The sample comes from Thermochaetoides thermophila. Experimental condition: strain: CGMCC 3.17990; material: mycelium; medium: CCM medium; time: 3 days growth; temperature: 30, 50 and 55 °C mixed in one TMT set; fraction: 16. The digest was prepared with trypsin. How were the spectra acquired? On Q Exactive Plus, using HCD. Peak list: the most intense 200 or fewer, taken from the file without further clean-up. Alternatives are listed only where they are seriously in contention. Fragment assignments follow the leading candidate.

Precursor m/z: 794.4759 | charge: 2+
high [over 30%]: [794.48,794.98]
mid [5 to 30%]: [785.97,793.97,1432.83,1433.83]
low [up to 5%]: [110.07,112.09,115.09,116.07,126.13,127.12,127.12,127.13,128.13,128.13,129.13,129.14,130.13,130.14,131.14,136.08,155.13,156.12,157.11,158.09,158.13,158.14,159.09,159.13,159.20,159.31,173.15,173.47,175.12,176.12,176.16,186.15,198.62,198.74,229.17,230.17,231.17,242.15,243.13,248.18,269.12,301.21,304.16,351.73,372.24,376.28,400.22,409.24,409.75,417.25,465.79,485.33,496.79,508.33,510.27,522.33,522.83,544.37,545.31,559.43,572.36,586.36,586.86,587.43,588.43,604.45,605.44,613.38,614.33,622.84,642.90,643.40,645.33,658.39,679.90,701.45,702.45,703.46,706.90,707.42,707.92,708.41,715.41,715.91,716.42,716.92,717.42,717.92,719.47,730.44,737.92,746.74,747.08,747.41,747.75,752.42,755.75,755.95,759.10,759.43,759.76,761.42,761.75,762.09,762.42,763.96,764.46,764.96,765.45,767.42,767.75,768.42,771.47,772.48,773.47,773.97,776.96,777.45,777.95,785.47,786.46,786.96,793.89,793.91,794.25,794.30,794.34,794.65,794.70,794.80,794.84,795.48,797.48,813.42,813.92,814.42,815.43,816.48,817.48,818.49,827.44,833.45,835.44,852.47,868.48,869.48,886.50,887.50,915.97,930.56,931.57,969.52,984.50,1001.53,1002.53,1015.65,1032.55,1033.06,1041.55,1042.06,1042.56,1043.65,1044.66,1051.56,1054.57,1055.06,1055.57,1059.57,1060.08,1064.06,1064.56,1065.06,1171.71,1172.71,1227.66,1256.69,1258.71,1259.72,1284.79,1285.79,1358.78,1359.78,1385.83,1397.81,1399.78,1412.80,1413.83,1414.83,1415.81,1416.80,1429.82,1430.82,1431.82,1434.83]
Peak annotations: 794.48 [precursor++], 785.97 [precursor-NH3++], 771.47 [y6], 175.12 [y1], 817.48 [b3], 886.50 [y7], 127.13 [reporter], 127.12 [reporter], 786.46 [precursor-NH3++ 13C], 126.13 [reporter], 586.36 [b6++], 702.45 [b2], 1413.83 [b8], 128.13 [reporter], 785.47 [precursor-H2O++], 128.13 [reporter], 129.14 [reporter], 129.13 [reporter], 230.17 [cleaved tag], 131.14 [reporter], 130.14 [reporter], 707.42 [b8++], 1414.83 [b8 13C], 772.48 [y6 13C], 887.50 [y7 13C], 642.90 [b7++], 1043.65 [b5], 1001.53 [y8], 1171.71 [b6], 707.92 [b8++ 13C], 586.86 [b6++ 13C], 930.56 [b4], 818.49 [b3 13C], 522.33 [b5++], 587.43 [b1], 1284.79 [b7], 643.40 [b7++ 13C], 465.79 [b4++], 703.46 [b2 13C], 417.25 [y3], 658.39 [y5], 1002.53 [y8 13C], 1285.79 [b7 13C], 304.16 [y2], 545.31 [y4], 1044.66 [b5 13C], 786.96 [precursor-NH3++ 13C2], 1172.71 [b6 13C], 112.09 [imm. R-NH3], 931.57 [b4 13C], 984.50 [y8-NH3], 869.48 [y7-NH3], 1015.65 [a5], 559.43 [a1], 158.09 [y1-NH3], 522.83 [b5++ 13C], 231.17 [cleaved tag 13C], 400.22 [y3-NH3], 1385.83 [a8], 588.43 [b1 13C], 130.13 [reporter], 243.13 [int. LE], 176.12 [y1 13C], 157.11 [y1-H2O], 242.15 [int. IQ], 868.48 [y7-H2O], 127.12 [reporter]
Plausible peptides:
#1 [+229.1629]-K[+229.1629]DDIIQLER [very strong, 99%]
Calculated monoisotopic mass: 1586.9398 Da
Mass error: -1.6 ppm
Bonds covered: 8 of 8
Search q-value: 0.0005
Protein: glutamate--tRNA ligase (CTHT_0024950, G0S5P0)
Residues: 591-599
Order taken from the database: none